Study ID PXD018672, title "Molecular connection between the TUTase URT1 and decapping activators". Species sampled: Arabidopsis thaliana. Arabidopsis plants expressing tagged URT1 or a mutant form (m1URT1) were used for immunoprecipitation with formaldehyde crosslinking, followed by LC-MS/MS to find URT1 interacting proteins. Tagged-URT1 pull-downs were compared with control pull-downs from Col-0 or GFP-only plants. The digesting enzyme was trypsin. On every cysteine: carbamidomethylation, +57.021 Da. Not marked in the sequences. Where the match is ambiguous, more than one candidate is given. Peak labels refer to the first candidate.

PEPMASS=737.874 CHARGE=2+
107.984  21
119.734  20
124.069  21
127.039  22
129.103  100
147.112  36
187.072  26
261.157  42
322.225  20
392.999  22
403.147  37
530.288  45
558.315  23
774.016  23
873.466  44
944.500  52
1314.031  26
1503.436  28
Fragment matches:
| m/z | ion |
|---|---|
| 129.103 | y1-18 |
| 147.112 | y1 |
| 187.072 | b2 |
| 261.157 | y2 |
| 403.147 | b4 |
| 530.288 | y5 |
| 873.466 | y8 |
| 944.500 | y9 |
Candidate: GEDTKATIEPTANK
ID confidence: 99%
PTMs: none; Elemental formula: C61H103N17O25; Monoisotopic mass: 1473.7311 Da; Bond coverage: 7 of 13; Residues the ladder does not order: G1-E2, D3-T4, T7-E9, P10-A12